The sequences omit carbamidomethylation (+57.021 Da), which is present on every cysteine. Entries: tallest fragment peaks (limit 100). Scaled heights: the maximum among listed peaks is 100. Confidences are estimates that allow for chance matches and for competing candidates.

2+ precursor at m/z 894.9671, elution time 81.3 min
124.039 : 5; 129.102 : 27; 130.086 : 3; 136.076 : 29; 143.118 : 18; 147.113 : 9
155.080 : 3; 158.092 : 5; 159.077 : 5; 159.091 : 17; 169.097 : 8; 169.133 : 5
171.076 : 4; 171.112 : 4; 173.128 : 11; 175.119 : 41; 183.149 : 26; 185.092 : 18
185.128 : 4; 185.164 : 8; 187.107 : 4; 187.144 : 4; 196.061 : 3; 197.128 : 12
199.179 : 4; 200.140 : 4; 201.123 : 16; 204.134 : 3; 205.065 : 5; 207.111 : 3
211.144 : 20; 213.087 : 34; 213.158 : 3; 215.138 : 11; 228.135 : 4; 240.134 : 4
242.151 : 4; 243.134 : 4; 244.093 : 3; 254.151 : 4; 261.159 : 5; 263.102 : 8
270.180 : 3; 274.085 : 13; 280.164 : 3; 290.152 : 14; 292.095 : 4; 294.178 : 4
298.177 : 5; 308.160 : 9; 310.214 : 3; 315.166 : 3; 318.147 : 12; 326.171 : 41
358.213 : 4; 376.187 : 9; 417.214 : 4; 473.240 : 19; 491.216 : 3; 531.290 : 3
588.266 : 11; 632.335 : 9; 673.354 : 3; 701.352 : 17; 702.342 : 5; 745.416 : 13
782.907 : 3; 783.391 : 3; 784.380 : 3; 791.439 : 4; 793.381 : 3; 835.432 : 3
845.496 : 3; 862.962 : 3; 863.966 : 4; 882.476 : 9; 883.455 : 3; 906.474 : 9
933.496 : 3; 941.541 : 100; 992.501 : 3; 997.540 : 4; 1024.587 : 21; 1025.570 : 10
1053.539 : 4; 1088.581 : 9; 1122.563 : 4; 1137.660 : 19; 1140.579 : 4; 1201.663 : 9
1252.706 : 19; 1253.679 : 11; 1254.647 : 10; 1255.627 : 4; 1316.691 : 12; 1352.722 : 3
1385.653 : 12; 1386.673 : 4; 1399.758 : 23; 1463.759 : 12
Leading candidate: DPIFDLM(ox)PVLTNLER 0.99
PTMs: oxidation on M7; Elemental formula: C80H129N19O25S; Calculated monoisotopic mass: 1787.9128 Da; Precursor mass error: +3.8 ppm; Share of listed intensity explained: 44%; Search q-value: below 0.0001; From protein: SHSP domain-containing protein (PTTT1_LOCUS29852, A0A8J9X3Q3); Location: 29-43; Observed mass: 1787.920 Da
Peak annotations:
y1 +R	175.119
y4 +NLE	531.290
y5 +T	632.335
y6 +L	745.416
y8 +PV	941.541
y9 +M(ox)	1088.581
y10 +L	1201.663
y11 +D	1316.691
y12 +F	1463.759
b2 +DP	213.087
b3 +I	326.171
b4 +F	473.240
b5 +D	588.266
b6 +L	701.352
y1-17	158.092
y10-64	1137.660
y12-64	1399.758
b3-18	308.160
a2	185.092
a3	298.177
a6	673.354
p-64^2	862.962
int(PVL)	310.214
int(PIF)	358.213
int(IFD)	376.187
Likely also present: GM(ox)SIMNSFINDIFER, charge 2, m/z 895.42; its peaks: b2 205.065, b3 292.095, y6 793.381, y7 906.474, y8 1053.539, y11 1385.653

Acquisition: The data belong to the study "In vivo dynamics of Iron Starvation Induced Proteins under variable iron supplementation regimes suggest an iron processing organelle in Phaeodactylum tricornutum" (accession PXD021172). The sample comes from Phaeodactylum tricornutum. Sample conditions: material: cells. The peptides come from proteins digested with trypsin. Which instrument? Q Exactive Plus.